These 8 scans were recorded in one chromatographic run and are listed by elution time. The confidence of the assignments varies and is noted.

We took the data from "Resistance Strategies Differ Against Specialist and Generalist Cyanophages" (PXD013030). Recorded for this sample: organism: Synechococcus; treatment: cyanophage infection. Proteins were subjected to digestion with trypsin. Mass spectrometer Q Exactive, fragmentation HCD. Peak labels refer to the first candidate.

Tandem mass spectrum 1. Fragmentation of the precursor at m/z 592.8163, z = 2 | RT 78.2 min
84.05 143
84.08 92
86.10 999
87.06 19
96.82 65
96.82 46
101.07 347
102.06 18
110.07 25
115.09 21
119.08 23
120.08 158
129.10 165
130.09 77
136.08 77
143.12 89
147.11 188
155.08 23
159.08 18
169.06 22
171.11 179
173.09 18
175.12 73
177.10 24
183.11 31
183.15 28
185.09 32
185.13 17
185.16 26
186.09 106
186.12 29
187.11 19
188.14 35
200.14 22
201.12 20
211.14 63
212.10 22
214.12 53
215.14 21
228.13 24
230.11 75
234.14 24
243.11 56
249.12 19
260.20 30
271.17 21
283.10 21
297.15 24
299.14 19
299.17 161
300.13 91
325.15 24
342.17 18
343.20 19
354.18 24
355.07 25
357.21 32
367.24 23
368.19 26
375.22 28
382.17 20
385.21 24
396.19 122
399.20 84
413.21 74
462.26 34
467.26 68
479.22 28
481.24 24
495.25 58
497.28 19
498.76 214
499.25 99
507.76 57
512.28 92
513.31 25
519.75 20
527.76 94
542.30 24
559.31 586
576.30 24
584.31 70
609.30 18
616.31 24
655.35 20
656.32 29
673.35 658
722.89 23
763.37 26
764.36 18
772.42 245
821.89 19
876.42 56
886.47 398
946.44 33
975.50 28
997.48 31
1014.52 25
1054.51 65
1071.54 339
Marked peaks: 84.05 is imm(Q-NH3), 84.08 is imm(K-NH3), 86.10 is imm(L/I), 87.06 is imm(N), 101.07 is imm(Q), 129.10 is y1-H2O, 130.09 is y1-NH3, 143.12 is a2, 147.11 is y1, 171.11 is b2, 185.09 is int. PS, 186.09 is int. GQ, 186.12 is int. NV-CO, 212.10 is int. NP, 214.12 is int. NV, 243.11 is int. QN, 260.20 is y2, 271.17 is a3, 299.17 is b3, 300.13 is int. GQN, 342.17 is int. QNV, 357.21 is y3-H2O, 375.22 is y3, 396.19 is b4-NH3, 399.20 is int. GQNV, 413.21 is b4, 462.26 is y4, 495.25 is b5-NH3, 498.76 is y9-H2O++, 499.25 is y9-NH3++, 507.76 is y9++, 512.28 is b5, 527.76 is y10-NH3++, 559.31 is y5, 584.31 is parent-NH3++, 609.30 is b6-NH3, 655.35 is y6-H2O, 656.32 is y6-NH3, 673.35 is y6, 772.42 is y7, 886.47 is y8, 1014.52 is y9, 1071.54 is y10
Suggested sequence: IGQNVNPSS[Formyl]IK [probable, 85%]
Measured neutral mass: 1183.618 Da

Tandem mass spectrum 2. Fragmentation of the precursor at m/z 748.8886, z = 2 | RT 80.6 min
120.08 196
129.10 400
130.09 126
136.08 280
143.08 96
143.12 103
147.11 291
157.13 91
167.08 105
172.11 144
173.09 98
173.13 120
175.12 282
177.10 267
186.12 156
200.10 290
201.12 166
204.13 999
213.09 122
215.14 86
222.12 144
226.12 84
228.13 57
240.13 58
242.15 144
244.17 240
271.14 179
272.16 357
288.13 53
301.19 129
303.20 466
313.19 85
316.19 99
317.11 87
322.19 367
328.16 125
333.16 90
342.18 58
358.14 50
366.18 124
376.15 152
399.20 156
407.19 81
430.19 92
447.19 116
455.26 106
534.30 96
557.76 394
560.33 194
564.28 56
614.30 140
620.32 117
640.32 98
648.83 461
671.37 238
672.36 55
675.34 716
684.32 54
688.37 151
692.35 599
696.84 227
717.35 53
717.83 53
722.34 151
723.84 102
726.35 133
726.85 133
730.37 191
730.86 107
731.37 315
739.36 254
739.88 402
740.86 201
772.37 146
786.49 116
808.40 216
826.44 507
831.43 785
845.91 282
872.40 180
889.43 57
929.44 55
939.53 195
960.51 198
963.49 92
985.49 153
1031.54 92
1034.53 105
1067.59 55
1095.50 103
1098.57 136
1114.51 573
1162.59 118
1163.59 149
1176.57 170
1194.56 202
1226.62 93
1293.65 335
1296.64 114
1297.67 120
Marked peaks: 129.10 is y1-H2O, 130.09 is y1-NH3, 147.11 is y1, 173.13 is a2, 186.12 is y2-H2O, 201.12 is b2, 204.13 is y2, 240.13 is b3-H2O, 303.20 is y3, 317.11 is int. SGGD, 358.14 is int. GGDQ, 430.19 is b5, 534.30 is y10++, 620.32 is y12++, 640.32 is y13-NH3++, 648.83 is y13++, 671.37 is y7-H2O, 672.36 is y7-NH3, 692.35 is y14++, 739.88 is parent-H2O++, 808.40 is b8, 826.44 is y8, 939.53 is y9, 1067.59 is y10, 1095.50 is b11, 1176.57 is b12-H2O, 1194.56 is b12, 1293.65 is b13, 1296.64 is y13
Suggested sequence: LSGGDQLHT[Formyl]GTVVGK [possible, 45%] or LSGGDQLHTGT[Formyl]VVGK [possible, 45%]
Positional isomers that this scan does not fully resolve.
Measured neutral mass: 1495.763 Da

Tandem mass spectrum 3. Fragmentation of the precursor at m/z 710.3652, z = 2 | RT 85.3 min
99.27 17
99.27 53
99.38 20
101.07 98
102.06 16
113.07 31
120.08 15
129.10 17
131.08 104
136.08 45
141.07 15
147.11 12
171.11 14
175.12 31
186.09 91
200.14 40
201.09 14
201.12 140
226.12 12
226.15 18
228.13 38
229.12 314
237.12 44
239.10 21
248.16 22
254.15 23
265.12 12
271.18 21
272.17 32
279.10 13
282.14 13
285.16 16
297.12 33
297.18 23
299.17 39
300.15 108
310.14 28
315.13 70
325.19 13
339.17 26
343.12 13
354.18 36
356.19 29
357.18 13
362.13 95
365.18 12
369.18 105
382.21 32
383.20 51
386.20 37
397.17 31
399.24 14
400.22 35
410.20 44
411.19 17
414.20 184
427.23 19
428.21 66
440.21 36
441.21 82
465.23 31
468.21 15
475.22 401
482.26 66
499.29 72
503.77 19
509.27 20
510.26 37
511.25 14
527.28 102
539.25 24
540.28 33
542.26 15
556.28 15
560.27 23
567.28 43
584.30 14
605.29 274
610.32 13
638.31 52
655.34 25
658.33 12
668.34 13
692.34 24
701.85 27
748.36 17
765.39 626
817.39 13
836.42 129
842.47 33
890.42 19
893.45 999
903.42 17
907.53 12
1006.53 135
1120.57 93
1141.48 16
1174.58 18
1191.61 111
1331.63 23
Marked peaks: no ion series assigned
Suggested sequence: not identified
Measured neutral mass: 1418.716 Da

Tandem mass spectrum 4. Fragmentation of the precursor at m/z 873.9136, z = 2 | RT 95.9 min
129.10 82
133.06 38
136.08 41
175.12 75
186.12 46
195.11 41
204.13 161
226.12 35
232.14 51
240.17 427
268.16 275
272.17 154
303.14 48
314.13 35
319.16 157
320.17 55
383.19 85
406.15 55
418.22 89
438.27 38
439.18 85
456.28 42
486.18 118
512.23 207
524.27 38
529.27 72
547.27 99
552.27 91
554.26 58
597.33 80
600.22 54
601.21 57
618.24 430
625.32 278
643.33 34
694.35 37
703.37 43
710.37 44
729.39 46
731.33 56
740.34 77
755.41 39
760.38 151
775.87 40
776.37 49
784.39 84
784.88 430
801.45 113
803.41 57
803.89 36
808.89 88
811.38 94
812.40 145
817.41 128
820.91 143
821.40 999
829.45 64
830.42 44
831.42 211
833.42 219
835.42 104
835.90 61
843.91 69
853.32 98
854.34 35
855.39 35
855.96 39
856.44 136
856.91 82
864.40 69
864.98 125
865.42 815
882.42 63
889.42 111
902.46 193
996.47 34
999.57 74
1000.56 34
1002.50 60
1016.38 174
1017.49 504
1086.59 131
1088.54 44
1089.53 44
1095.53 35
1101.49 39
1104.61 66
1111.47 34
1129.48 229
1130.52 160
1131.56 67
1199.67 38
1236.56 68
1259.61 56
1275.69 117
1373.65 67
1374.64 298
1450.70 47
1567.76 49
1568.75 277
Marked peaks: 129.10 is y1-H2O, 186.12 is y2-H2O, 204.13 is y2, 319.16 is y3, 418.22 is y4, 547.27 is y5, 618.24 is b5, 703.37 is y7, 731.33 is b6, 760.38 is y8, 831.42 is y9, 902.46 is y10, 1101.49 is b11, 1373.65 is y14
Suggested sequence: [Acetyl]-M[Oxidation]AIDEINAAGGVEVDGK [possible, 40%]
Measured neutral mass: 1745.813 Da

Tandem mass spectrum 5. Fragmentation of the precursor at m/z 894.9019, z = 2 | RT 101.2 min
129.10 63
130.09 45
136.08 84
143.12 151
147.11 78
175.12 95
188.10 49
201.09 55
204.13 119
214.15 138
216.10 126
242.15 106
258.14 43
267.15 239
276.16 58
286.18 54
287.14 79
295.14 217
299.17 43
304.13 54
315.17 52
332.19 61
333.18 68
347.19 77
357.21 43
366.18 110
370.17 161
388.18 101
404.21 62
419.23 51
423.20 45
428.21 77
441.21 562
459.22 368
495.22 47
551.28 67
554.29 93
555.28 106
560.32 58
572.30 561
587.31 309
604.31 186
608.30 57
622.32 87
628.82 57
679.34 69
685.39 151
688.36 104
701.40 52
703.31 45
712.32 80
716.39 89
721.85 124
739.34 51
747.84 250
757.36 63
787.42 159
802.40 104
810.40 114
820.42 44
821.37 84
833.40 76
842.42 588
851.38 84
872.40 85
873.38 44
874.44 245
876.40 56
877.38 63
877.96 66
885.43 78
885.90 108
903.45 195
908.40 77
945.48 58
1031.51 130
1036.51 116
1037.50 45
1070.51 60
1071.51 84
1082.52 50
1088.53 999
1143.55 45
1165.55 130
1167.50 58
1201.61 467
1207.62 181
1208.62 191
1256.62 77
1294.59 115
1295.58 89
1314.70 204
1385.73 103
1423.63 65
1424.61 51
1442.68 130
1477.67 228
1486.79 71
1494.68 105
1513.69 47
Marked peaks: 129.10 is y1-H2O, 130.09 is y1-NH3, 147.11 is y1, 258.14 is y2-H2O, 267.15 is a2, 276.16 is y2, 295.14 is b2, 347.19 is y3, 366.18 is b3, 495.22 is b4, 551.28 is y5, 604.31 is y6-H2O, 622.32 is y6, 703.31 is y12-H2O++, 712.32 is y12++, 747.84 is y13++, 821.37 is y14++, 851.38 is y8, 885.90 is parent-H2O++, 1036.51 is y9, 1165.55 is y10, 1167.50 is b9, 1294.59 is y11, 1423.63 is y12, 1424.61 is b12-H2O, 1494.68 is y13
Suggested sequence: FFAEEEK[Carbamidomethyl]NDAGFAEK [possible, 40%] or FFAEEEKND[Carbamidomethyl]AGFAEK [unlikely, 20%] or FFAEEEKNDAGFAE[Carbamidomethyl]K [unlikely, 10%]
Positional isomers that this scan does not fully resolve.
Measured neutral mass: 1787.789 Da

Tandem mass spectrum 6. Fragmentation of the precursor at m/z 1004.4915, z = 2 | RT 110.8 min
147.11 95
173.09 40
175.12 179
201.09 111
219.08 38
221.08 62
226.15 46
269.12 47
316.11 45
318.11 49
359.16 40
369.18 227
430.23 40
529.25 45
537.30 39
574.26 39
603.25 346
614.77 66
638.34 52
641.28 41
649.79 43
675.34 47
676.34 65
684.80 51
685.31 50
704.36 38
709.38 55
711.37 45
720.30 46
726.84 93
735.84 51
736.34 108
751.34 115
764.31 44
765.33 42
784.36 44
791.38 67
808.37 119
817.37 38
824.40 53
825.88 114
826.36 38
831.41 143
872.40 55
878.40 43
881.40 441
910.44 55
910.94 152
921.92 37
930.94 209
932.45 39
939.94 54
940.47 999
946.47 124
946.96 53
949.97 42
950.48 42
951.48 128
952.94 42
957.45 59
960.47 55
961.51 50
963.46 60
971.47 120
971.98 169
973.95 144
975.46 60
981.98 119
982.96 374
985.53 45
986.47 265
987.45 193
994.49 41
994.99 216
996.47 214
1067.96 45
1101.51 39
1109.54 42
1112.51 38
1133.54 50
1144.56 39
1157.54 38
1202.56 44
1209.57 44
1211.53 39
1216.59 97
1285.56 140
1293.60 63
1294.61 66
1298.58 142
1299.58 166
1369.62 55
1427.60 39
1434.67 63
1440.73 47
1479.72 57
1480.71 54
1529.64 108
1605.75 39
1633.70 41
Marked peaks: 147.11 is y1, 219.08 is a2, 318.11 is b3, 359.16 is int. ADAT, 537.30 is y4, 638.34 is y5, 641.28 is b12-NH3++, 649.79 is b12++, 685.31 is b13++, 709.38 is y6, 726.84 is b14-H2O++, 735.84 is b14++, 736.34 is b14++ isotope, 791.38 is b7, 808.37 is b15-H2O++, 817.37 is b15++, 872.40 is b16-H2O++, 881.40 is b16++, 921.92 is b17-H2O++, 930.94 is b17++, 946.47 is y17++, 957.45 is b9-H2O, 975.46 is b9, 994.99 is parent-H2O++, 1101.51 is y10-H2O, 1112.51 is b10, 1216.59 is y11, 1298.58 is b12, 1369.62 is b13
Suggested sequence: DMAVAFRPSHADATYQVK isolated at M+1 [confident, 99%]
Measured neutral mass: 2006.968 Da (M+1 peak)

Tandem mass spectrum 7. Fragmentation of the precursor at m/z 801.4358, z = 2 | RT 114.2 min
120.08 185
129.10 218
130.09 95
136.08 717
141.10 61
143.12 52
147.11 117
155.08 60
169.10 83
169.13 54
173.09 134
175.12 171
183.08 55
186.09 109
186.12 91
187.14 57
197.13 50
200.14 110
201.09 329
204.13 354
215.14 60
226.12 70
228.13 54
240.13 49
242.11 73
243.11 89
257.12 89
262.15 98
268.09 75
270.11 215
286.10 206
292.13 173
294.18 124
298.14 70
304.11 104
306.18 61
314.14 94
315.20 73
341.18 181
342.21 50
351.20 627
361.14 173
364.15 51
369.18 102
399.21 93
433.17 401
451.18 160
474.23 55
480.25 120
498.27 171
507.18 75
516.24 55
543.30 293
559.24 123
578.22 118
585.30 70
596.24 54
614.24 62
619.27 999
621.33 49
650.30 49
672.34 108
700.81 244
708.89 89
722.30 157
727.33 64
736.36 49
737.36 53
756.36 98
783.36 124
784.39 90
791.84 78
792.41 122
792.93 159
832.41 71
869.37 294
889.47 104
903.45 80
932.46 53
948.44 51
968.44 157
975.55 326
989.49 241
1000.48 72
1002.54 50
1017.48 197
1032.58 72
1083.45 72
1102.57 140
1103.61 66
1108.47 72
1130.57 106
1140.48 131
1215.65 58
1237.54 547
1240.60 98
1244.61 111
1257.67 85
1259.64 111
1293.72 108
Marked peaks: 120.08 is imm(F), 129.10 is y1-H2O, 130.09 is y1-NH3, 147.11 is y1, 186.09 is b2, 257.12 is b3, 294.18 is y2, 314.14 is b4, 480.25 is y4, 708.89 is y13++, 975.55 is y9
Suggested sequence: GQAGQK[Carbamidomethyl]PALTIGEFK [unlikely, 30%] or [Carbamidomethyl]-GQAGQKPALTIGEFK [unlikely, 5%]
Positional isomers that this scan does not fully resolve.
Measured neutral mass: 1600.857 Da

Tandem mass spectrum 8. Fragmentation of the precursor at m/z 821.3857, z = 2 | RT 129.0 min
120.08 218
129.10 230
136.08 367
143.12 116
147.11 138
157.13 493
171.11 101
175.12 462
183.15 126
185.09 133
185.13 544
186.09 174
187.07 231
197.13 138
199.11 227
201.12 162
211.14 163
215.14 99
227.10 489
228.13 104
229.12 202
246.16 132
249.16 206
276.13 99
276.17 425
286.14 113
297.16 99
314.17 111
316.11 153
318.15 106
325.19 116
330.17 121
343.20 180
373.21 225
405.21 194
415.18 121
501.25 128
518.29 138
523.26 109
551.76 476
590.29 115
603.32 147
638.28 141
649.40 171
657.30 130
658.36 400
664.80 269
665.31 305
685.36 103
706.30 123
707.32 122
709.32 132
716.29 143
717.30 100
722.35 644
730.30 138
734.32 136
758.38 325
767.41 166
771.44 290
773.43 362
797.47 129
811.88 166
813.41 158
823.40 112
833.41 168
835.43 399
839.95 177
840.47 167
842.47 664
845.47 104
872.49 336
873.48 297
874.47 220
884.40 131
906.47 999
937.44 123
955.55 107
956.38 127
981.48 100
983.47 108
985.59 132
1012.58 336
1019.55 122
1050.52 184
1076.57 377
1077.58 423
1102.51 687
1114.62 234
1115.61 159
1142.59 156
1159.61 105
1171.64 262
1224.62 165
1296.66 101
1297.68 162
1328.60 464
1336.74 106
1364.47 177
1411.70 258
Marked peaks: 129.10 is y1-H2O, 147.11 is y1, 157.13 is a2, 185.13 is b2, 314.17 is b3, 373.21 is y3, 551.76 is y10++, 664.80 is y12++, 665.31 is y12++ isotope, 833.41 is y7, 1102.51 is y10, 1328.60 is y12
Suggested sequence: ALEPEPGDMLTDPQ[Deamidated]K [possible, 60%]
Measured neutral mass: 1640.757 Da